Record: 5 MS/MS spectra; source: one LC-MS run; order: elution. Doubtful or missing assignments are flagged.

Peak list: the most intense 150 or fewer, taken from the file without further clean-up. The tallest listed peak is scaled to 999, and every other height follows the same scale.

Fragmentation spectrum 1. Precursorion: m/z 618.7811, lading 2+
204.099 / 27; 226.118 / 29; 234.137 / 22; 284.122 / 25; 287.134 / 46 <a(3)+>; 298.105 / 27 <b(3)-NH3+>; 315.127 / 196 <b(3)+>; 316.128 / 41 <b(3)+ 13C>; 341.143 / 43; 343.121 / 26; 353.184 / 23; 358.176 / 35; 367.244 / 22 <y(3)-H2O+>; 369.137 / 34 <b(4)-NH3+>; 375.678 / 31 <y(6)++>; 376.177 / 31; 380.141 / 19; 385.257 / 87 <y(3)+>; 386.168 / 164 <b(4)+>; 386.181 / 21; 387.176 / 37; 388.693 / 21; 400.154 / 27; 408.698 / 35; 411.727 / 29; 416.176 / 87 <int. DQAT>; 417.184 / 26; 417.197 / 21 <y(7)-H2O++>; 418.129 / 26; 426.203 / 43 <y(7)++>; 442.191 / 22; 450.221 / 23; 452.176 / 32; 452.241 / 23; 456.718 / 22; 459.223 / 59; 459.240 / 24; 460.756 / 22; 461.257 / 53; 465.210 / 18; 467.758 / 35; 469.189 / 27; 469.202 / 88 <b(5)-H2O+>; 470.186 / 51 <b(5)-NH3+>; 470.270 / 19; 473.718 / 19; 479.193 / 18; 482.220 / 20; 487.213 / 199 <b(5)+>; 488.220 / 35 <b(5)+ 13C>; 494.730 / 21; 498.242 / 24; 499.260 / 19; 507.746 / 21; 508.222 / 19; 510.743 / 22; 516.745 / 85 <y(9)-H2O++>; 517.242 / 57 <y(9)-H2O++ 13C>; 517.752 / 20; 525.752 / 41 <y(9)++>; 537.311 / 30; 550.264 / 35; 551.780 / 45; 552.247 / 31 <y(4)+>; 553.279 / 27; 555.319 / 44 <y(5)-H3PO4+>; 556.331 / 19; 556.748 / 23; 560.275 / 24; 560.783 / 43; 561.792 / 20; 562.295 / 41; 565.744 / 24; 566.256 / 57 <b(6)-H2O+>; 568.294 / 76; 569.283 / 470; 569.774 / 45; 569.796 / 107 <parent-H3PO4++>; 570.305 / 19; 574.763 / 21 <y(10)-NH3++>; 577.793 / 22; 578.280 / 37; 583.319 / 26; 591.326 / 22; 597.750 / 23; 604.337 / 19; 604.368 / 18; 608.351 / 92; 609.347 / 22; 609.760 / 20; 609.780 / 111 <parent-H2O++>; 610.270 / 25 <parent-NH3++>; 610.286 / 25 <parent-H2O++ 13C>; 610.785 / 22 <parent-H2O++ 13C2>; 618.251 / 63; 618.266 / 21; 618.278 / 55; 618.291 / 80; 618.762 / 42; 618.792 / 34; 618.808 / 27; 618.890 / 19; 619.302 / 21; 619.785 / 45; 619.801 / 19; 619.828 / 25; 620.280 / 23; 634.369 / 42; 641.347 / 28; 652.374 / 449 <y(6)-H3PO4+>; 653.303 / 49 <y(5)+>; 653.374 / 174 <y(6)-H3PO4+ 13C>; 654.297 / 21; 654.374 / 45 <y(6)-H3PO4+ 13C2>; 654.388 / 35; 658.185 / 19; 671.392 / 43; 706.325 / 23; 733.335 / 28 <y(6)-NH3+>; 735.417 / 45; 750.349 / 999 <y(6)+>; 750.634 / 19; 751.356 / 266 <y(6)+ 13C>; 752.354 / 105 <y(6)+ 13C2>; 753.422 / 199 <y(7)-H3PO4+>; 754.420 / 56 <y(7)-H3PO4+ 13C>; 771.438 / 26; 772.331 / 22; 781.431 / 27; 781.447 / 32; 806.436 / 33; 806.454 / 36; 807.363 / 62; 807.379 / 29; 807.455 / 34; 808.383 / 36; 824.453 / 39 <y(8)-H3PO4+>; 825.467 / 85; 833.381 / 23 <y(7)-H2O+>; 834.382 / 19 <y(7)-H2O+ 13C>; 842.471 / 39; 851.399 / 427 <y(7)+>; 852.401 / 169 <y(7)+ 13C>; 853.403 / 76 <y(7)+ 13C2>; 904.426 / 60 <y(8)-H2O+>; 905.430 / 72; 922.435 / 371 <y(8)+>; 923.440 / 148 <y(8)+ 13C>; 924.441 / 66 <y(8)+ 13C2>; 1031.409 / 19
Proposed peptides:
- ADQATPTS[Phospho]PIR (95%)
Mods: phosphorylation on S8
Observed mass: 1235.548 Da

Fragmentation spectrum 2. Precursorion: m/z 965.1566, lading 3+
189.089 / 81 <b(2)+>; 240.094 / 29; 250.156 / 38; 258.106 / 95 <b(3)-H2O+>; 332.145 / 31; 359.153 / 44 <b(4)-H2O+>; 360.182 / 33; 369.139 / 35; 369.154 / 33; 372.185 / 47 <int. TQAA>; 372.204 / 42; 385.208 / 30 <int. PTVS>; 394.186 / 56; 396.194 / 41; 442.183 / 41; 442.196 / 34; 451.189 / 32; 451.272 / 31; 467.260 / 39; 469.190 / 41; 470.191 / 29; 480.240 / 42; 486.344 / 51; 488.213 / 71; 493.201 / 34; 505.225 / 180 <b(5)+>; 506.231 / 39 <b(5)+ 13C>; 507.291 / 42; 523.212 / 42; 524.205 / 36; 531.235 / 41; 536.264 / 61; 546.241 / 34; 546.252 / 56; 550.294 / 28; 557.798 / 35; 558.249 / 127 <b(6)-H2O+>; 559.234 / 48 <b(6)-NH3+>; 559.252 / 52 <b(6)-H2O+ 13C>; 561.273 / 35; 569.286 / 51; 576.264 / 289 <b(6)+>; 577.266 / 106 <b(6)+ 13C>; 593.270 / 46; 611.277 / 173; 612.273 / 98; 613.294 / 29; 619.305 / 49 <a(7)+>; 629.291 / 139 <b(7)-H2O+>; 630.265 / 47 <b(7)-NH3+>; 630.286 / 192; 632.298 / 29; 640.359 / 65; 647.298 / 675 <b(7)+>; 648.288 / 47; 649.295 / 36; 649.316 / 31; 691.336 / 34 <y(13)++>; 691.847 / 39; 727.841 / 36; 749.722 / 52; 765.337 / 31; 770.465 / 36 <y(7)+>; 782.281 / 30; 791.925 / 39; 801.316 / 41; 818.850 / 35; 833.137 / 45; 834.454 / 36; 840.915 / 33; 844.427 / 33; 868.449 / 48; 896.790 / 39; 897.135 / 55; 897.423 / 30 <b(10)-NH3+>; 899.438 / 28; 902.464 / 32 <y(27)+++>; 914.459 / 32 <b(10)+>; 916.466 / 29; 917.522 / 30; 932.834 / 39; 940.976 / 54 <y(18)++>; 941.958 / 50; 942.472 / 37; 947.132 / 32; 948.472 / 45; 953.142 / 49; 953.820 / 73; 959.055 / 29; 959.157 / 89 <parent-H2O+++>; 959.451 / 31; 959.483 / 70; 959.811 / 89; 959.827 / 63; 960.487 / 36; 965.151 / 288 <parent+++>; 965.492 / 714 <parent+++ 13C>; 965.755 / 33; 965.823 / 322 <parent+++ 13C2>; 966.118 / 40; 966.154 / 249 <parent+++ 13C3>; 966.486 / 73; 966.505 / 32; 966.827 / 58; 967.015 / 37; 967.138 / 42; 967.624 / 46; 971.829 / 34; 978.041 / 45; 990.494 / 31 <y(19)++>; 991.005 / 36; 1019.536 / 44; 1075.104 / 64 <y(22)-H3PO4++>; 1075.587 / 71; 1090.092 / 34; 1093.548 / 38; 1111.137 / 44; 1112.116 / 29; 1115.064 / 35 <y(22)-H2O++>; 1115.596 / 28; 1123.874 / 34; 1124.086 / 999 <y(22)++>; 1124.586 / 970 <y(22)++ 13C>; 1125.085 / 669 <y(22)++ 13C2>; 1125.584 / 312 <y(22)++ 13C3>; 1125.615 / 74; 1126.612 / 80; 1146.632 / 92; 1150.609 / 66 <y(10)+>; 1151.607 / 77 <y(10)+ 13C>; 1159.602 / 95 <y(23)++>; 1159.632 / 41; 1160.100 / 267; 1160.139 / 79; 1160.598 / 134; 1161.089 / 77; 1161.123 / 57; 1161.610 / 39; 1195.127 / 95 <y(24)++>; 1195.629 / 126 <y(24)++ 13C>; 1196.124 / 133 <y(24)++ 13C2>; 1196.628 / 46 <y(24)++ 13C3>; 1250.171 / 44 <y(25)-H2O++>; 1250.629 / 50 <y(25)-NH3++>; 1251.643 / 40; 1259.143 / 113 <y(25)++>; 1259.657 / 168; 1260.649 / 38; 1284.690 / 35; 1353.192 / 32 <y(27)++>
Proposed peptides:
- TSSTQAAPVAVTTPTVSSGQAT[Phospho]PTSPIKK (35%)
- TSSTQAAPVAVTTPTVSSGQATPTS[Phospho]PIKK (25%)
- TSSTQAAPVAVTTPTVS[Phospho]SGQATPTSPIKK (15%)
- TSSTQAAPVAVTTPTVSS[Phospho]GQATPTSPIKK (10%)
Positional isomers that this scan does not fully resolve.
Observed mass: 2892.448 Da

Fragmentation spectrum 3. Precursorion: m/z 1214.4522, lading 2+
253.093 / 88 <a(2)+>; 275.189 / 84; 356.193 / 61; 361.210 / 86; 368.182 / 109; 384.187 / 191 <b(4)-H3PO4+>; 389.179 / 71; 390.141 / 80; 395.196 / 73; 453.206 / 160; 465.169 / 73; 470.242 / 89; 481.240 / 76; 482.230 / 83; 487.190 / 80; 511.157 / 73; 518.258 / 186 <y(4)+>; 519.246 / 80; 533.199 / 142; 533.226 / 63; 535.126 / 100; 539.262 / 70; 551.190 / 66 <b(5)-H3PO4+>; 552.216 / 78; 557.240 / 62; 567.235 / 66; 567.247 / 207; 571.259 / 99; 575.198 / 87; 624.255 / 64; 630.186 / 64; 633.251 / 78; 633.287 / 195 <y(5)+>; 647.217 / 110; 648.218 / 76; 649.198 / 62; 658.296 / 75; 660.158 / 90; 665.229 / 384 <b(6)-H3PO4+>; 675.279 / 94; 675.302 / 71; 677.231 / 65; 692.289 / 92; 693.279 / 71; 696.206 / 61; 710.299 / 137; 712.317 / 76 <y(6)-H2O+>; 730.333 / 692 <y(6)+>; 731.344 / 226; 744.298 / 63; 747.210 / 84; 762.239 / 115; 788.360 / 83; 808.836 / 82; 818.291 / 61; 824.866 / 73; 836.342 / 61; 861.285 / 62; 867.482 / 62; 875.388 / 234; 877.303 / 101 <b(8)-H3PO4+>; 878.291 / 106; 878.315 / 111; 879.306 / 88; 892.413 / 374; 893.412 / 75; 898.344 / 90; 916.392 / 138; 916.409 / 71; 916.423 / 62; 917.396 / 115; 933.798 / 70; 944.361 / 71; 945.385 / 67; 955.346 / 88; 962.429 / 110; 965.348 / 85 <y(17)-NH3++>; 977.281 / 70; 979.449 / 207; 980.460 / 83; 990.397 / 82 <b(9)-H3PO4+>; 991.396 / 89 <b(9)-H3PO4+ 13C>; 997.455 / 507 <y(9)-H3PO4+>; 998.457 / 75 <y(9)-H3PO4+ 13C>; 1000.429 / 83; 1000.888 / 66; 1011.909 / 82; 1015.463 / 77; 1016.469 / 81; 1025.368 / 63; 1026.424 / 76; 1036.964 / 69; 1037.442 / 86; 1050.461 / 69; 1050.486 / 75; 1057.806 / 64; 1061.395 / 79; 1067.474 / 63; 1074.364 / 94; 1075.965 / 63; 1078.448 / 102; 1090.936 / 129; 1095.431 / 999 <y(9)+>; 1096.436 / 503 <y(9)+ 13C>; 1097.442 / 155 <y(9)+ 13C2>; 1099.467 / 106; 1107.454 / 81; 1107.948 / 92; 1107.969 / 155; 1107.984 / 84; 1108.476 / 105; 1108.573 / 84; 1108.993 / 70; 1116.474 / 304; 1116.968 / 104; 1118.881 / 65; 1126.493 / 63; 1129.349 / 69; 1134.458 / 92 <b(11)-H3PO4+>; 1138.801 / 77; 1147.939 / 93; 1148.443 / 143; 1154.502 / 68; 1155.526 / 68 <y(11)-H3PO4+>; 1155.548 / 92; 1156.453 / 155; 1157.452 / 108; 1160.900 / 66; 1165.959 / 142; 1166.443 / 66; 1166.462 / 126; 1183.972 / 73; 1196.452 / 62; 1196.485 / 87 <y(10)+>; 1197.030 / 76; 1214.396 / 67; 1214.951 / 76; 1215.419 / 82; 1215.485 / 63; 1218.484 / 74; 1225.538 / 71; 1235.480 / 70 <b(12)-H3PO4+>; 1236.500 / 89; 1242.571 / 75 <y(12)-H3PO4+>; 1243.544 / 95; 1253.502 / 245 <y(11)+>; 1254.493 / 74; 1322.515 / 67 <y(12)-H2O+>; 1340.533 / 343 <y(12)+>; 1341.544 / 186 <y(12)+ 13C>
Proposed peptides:
- S[Phospho]LSNS[Phospho]NPDISGTPTS[Phospho]PDDEVR (70%)
- SLS[Phospho]NS[Phospho]NPDISGTPTS[Phospho]PDDEVR (20%)
Positional isomers that this scan does not fully resolve.
Observed mass: 2426.890 Da

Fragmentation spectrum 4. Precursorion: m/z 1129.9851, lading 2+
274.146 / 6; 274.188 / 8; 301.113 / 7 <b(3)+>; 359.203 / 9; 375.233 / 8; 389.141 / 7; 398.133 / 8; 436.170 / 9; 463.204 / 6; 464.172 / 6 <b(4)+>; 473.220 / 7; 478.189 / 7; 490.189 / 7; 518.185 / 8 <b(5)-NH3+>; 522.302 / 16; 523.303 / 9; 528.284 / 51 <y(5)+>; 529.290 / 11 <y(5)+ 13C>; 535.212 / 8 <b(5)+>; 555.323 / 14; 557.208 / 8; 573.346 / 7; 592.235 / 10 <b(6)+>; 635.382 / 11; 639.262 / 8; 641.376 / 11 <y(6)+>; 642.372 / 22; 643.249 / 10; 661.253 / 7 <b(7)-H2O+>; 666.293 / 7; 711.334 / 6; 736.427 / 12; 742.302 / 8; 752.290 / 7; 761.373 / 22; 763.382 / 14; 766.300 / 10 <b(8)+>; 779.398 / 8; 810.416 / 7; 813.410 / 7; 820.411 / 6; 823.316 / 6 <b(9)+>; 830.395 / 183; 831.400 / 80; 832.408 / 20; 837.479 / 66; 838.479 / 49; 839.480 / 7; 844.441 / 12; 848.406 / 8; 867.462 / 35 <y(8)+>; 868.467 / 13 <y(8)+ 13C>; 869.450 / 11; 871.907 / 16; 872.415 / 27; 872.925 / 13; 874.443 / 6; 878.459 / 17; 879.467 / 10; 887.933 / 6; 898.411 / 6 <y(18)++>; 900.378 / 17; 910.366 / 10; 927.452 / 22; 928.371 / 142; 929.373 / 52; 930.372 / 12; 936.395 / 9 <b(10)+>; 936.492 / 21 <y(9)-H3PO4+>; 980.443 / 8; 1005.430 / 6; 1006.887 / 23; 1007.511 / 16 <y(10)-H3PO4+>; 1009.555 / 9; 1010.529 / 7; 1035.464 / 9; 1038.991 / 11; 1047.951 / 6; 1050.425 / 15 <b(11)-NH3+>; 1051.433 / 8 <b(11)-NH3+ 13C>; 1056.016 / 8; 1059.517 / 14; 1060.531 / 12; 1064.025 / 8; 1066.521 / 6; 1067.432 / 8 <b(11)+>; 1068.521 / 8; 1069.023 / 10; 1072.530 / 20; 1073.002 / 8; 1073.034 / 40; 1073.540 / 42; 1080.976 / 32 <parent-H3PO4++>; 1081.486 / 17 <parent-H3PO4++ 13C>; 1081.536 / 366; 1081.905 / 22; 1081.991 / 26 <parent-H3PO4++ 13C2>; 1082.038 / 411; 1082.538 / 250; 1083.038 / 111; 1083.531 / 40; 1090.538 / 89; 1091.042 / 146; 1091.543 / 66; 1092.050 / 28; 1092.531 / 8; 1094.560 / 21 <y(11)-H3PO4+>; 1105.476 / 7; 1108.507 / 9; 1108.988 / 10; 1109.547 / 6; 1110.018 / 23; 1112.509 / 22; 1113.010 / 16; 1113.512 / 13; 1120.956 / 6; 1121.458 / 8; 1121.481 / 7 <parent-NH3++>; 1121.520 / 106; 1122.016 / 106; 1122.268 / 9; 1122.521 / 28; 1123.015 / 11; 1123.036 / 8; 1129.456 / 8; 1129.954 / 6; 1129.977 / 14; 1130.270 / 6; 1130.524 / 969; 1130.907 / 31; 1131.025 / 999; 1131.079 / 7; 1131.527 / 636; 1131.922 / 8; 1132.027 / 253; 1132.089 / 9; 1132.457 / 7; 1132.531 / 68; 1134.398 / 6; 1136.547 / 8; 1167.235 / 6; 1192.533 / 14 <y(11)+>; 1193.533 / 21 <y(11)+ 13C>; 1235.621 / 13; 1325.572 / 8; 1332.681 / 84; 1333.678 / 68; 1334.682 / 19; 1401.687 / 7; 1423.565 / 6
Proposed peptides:
- GENYAGSSGLMSAS[Phospho]PELGPAQR (90%)
Mods: phosphorylation on S14
Observed mass: 2257.956 Da

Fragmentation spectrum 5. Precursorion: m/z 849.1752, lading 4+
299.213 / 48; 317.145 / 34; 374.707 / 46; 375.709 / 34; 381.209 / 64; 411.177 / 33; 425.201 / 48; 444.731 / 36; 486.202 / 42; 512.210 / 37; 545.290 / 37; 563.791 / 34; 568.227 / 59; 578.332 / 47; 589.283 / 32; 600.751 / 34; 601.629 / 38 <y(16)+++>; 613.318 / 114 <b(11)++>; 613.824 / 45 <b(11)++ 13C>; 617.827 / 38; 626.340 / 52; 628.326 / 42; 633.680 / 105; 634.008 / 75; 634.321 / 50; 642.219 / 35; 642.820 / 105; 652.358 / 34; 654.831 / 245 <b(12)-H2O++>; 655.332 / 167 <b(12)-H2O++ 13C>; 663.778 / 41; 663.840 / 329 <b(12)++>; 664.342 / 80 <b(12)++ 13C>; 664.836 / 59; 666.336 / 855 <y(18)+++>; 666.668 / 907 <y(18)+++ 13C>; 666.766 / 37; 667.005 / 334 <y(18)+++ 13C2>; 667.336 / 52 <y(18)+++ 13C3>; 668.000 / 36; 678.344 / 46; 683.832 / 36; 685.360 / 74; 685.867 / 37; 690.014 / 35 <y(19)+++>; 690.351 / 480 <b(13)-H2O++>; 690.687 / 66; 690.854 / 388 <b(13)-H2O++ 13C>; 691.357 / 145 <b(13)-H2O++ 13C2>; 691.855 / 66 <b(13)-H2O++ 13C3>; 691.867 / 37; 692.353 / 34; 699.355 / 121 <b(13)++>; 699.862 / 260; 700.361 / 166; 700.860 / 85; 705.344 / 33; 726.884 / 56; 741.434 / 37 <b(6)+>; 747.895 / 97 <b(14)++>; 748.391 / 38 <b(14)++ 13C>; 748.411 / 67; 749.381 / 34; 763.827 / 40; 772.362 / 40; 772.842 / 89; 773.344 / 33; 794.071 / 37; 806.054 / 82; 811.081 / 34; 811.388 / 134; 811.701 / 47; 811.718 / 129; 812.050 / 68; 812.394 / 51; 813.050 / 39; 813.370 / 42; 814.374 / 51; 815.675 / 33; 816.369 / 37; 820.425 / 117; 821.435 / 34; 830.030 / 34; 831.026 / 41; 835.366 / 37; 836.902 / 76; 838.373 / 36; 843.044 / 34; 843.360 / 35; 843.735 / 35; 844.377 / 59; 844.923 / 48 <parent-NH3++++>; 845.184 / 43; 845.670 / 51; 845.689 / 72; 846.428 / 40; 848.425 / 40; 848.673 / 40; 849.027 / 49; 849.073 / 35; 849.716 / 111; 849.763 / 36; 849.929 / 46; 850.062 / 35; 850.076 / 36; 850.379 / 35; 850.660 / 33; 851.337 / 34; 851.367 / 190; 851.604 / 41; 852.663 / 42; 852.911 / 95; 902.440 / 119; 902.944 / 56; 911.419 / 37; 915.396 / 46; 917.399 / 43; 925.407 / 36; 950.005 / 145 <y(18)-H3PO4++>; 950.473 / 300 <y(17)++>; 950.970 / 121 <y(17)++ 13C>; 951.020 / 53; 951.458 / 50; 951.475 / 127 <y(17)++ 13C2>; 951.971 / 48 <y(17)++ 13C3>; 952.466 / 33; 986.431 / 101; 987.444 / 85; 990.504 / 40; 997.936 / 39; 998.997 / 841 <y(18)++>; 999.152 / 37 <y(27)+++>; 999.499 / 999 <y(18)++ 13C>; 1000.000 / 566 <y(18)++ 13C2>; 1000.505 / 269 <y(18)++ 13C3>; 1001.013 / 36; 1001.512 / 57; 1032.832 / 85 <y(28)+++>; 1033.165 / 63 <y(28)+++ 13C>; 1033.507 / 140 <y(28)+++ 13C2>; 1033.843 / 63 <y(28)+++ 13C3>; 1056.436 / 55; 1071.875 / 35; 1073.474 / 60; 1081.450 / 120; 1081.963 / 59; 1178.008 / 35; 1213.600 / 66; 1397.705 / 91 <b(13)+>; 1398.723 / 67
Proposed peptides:
- ALLTWRPNSGETAPPPPS[Phospho]PVSEKPLDTISQK (20%)
- ALLTWRPNSGETAPPPPSPVSEKPLDTIS[Phospho]QK (10%)
- ALLTWRPNSGETAPPPPSPVSEKPLDT[Phospho]ISQK (5%)
- ALLTWRPNSGETAPPPPSPVS[Phospho]EKPLDTISQK (5%)
Positional isomers that this scan does not fully resolve.
Observed mass: 3392.672 Da

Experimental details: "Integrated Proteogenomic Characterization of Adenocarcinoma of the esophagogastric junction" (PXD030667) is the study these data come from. Taxonomy: Homo sapiens. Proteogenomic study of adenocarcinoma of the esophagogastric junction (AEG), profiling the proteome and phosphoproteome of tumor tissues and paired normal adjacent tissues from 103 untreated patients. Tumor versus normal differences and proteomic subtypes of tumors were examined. The protein sample was treated with trypsin for digestion. Instrument used: autoflex.